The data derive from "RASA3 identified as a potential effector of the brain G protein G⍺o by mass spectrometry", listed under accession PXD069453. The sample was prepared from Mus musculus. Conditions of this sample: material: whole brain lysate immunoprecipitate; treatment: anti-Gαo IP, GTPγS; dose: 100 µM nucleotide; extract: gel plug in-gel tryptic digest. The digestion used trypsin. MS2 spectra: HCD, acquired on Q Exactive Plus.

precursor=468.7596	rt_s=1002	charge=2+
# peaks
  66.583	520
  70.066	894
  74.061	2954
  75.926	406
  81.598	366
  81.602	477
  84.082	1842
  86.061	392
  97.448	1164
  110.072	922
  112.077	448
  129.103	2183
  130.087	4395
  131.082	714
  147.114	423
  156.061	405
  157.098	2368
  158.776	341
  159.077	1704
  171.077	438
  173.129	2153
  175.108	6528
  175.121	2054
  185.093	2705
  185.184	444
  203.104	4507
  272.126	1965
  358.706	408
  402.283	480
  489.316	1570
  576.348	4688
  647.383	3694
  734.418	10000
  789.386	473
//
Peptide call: TTSASSVKR - almost certain, 99%
Elemental formula: C37H69N13O15 | Theoretical neutral mass: 935.5036 Da | Precursor mass error: +1.1 ppm | Matched intensity: 70% | Cleavages seen: 6 of 8 | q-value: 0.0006 | Protein: Microtubule-associated protein 4 (Map4, P27546) | Location: 836-844 | Observed mass: 935.505 Da | Stretches of unproven order: V7-K8
Marked peaks:
m/z 175.121: y1
m/z 402.283: y3
m/z 489.316: y4
m/z 576.348: y5
m/z 647.383: y6
m/z 734.418: y7
m/z 203.104: b2
m/z 358.706: y7-H2O 2+
m/z 185.093: b2-H2O
m/z 272.126: b3-H2O
m/z 74.061: a1
m/z 175.108: a2
m/z 131.082: internal-SA-CO
m/z 159.077: internal-SA
m/z 84.082: imm. K-NH3